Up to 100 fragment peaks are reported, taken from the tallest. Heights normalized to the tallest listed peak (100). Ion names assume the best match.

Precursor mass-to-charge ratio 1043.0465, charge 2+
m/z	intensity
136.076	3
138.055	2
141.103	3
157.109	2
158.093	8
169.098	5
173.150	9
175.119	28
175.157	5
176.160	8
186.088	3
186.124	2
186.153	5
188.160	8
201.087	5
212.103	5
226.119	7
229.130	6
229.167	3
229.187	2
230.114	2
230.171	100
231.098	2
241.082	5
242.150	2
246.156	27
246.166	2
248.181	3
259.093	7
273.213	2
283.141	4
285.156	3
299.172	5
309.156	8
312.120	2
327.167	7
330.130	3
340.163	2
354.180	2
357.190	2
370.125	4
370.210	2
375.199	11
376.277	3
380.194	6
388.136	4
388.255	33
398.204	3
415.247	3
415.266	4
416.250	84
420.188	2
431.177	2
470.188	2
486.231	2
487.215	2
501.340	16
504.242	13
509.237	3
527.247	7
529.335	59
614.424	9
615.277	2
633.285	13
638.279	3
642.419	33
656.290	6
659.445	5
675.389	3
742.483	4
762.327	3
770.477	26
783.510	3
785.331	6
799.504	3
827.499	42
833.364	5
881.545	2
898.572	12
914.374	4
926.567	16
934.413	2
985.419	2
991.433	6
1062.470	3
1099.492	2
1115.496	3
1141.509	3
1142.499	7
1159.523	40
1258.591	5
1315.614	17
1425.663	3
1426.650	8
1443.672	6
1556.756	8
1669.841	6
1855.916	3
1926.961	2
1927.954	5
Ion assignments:
- int PA-CO, 141.103
- y1-H2O, 157.109
- y1-NH3, 158.093
- int PA, 169.098
- y1, 175.119
- int QG, 186.088
- int AE, 201.087
- int AGT-H2O, 212.103
- int PAG, 226.119
- y2-NH3, 229.130
- int AGT, 230.114
- whole tag, 230.171
- int EE-CO, 231.098
- int EE-H2O, 241.082
- int LQ, 242.150
- y2, 246.156
- int EE, 259.093
- int QGV, 285.156
- int LQG, 299.172
- int AEE-H2O, 312.120
- int PAGT, 327.167
- int AEE, 330.130
- y3-H2O, 357.190
- int EEE-H2O, 370.125
- y3, 375.199
- int EEE, 388.136
- a1, 388.255
- int PAGTA, 398.204
- b1, 416.250
- int TAEE, 431.177
- y4-H2O, 486.231
- y4-NH3, 487.215
- a2, 501.340
- y4, 504.242
- int PAGTAE, 527.247
- b2, 529.335
- a3, 614.424
- y5-H2O, 615.277
- y5, 633.285
- b3, 642.419
- a4, 742.483
- y6, 762.327
- b4, 770.477
- a5, 799.504
- b5, 827.499
- y7, 833.364
- a6, 898.572
- b6, 926.567
- y8, 934.413
- y9, 991.433
- y10, 1062.470
- y11-H2O, 1141.509
- y11-NH3, 1142.499
- y11, 1159.523
- y12, 1258.591
- y13, 1315.614
- y14-H2O, 1425.663
- y14-NH3, 1426.650
- y14, 1443.672
- y15, 1556.756
- y16, 1669.841
Best match: (+229.16)-WLLQGVPAGTAEEEEAR
Confidence: almost certain, 99%
Monoisotopic mass: 2084.0741 Da; Explained intensity: 84%; Bond coverage: 16 of 16; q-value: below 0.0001; Source protein: PALM2-AKAP2 fusion protein (Pakap, O54931)

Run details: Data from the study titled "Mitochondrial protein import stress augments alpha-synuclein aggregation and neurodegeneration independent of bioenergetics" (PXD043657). The sample comes from Mus musculus. The sample: material: spinal cord, Triton X-100 insoluble fraction; extract: 0.5% Triton X-100 insoluble fraction. Cleaved with trypsin. The data come from Orbitrap Fusion Lumos.